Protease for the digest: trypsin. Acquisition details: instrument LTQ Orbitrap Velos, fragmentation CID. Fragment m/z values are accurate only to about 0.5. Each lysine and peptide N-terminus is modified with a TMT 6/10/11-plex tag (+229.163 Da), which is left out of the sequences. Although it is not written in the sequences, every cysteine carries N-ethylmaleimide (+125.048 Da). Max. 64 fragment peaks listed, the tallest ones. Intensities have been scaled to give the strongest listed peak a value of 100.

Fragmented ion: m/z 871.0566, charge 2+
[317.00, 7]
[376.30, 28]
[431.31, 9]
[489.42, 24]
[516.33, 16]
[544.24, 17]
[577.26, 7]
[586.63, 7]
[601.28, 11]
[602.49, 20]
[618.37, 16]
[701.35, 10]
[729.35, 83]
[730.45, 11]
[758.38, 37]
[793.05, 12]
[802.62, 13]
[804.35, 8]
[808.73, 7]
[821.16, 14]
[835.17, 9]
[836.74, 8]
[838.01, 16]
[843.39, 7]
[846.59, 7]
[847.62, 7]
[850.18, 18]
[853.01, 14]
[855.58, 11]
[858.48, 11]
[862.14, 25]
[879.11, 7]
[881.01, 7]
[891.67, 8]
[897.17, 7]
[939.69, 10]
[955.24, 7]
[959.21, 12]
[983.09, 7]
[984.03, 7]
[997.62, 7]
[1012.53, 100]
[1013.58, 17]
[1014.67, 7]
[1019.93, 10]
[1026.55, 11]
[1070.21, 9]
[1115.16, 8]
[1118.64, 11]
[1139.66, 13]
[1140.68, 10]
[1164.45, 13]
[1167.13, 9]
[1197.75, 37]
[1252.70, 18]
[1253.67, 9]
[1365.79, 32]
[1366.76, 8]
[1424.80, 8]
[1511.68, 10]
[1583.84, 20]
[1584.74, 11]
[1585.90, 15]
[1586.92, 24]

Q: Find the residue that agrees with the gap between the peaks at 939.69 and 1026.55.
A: For a gap of 86.86, the match is serine (S), with residue mass 87.03.

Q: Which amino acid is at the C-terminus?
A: K, lysine.

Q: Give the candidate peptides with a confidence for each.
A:
  SGGIGQPLSLLLK	0.99

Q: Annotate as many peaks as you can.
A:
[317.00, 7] [b1]
[376.30, 28] [y1]
[431.31, 9] [b3]
[489.42, 24] [y2]
[516.33, 16] [a4]
[544.24, 17] [b4]
[577.26, 7] [n/a]
[586.63, 7] [n/a]
[601.28, 11] [b5]
[602.49, 20] [y3]
[618.37, 16] [n/a]
[701.35, 10] [a6]
[729.35, 83] [b6]
[730.45, 11] [b6 M+1]
[758.38, 37] [n/a]
[793.05, 12] [n/a]
[802.62, 13] [y5]
[804.35, 8] [n/a]
[808.73, 7] [n/a]
[821.16, 14] [n/a]
[835.17, 9] [n/a]
[836.74, 8] [n/a]
[838.01, 16] [n/a]
[843.39, 7] [n/a]
[846.59, 7] [n/a]
[847.62, 7] [n/a]
[850.18, 18] [n/a]
[853.01, 14] [n/a]
[855.58, 11] [n/a]
[858.48, 11] [n/a]
[862.14, 25] [precursor-H2O^2+]
[879.11, 7] [n/a]
[881.01, 7] [n/a]
[891.67, 8] [n/a]
[897.17, 7] [n/a]
[939.69, 10] [b8]
[955.24, 7] [n/a]
[959.21, 12] [n/a]
[983.09, 7] [n/a]
[984.03, 7] [n/a]
[997.62, 7] [n/a]
[1012.53, 100] [y7]
[1013.58, 17] [y7 M+1]
[1014.67, 7] [n/a]
[1019.93, 10] [n/a]
[1026.55, 11] [b9]
[1070.21, 9] [n/a]
[1115.16, 8] [n/a]
[1118.64, 11] [n/a]
[1139.66, 13] [b10]
[1140.68, 10] [n/a]
[1164.45, 13] [n/a]
[1167.13, 9] [n/a]
[1197.75, 37] [y9]
[1252.70, 18] [b11]
[1253.67, 9] [b11 M+1]
[1365.79, 32] [b12]
[1366.76, 8] [b12 M+1]
[1424.80, 8] [y12]
[1511.68, 10] [n/a]
[1583.84, 20] [n/a]
[1584.74, 11] [n/a]
[1585.90, 15] [n/a]
[1586.92, 24] [n/a]